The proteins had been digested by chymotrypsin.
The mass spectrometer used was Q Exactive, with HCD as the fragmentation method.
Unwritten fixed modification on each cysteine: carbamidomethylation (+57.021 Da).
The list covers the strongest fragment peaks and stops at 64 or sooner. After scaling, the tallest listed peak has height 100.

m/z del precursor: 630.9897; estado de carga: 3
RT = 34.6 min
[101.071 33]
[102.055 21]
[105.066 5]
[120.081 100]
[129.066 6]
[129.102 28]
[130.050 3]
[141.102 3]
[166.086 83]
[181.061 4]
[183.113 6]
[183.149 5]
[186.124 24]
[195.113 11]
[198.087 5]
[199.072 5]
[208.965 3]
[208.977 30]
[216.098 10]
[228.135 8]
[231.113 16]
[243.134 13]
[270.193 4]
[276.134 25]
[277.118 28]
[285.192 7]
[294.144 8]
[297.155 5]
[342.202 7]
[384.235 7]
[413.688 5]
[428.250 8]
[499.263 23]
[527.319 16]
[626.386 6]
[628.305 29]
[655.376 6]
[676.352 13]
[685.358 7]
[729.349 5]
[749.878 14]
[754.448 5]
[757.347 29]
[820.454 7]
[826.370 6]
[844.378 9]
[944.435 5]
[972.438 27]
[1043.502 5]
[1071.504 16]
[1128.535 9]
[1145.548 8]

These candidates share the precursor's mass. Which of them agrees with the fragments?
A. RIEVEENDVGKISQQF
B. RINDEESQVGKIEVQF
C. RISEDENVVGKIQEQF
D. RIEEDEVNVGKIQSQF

Answer: B (RINDEESQVGKIEVQF).

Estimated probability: 99%
Labelled peaks: 101.071: Imm-Q; 102.055: Imm-E; 120.081: Imm-F; 166.086: y1; 186.124: internal GK; 198.087: internal SQ-H2O; 216.098: internal SQ; 228.135: internal IN; 243.134: internal IE; 270.193: b2; 276.134: y2-H2O; 277.118: y2-NH3; 285.192: internal VGK; 294.144: y2; 342.202: internal IEV; 384.235: b3; 413.688: b7-H2O 2+; 428.250: internal GKIE; 499.263: b4; 628.305: b5; 676.352: b12-H2O 2+; 685.358: b12 2+; 729.349: a6; 749.878: b13 2+; 757.347: b6; 820.454: y7; 826.370: b7-H2O; 844.378: b7; 972.438: b8; 1071.504: b9; 1128.535: b10